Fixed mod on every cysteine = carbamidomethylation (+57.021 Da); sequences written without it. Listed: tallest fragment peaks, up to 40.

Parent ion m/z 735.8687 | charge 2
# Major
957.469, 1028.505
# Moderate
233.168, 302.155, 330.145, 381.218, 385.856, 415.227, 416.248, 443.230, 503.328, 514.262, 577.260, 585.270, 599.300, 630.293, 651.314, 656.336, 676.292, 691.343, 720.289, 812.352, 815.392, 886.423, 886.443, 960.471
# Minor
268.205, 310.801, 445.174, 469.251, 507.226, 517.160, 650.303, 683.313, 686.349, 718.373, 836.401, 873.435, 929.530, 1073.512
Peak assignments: {"302.155": "a3+", "330.145": "b3+", "381.218": "y3+", "443.230": "b4+", "514.262": "b5+", "656.336": "b7+", "686.349": "y6+", "815.392": "y7+", "886.423": "y8+", "957.469": "y9+", "1028.505": "y10+"}
Candidates:
1. [-17.0265]-QAFIAAAESFAAYK	firm
Chemical formula: C70H99N15O20
Calculated mass: 1469.7191 Da
Mass error: +2.6 ppm
Share of listed intensity explained: 55%
Cleavages seen: 7 of 13
Stretches of unproven order: Q1-F3, S9-A11, A12-K14

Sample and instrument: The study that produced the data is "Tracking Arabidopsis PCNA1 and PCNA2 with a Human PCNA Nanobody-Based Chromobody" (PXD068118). Sample species: Arabidopsis thaliana. Recorded for this sample: material: flower buds; genotype: pPCNA1-PCNA1-TagRFP expressing; treatment: pull-down with RFP-Trap; extract: formaldehyde cross-linked RFP-Trap immunoprecipitate. The protease used was trypsin. What were the spectra measured on? timsTOF Pro 2.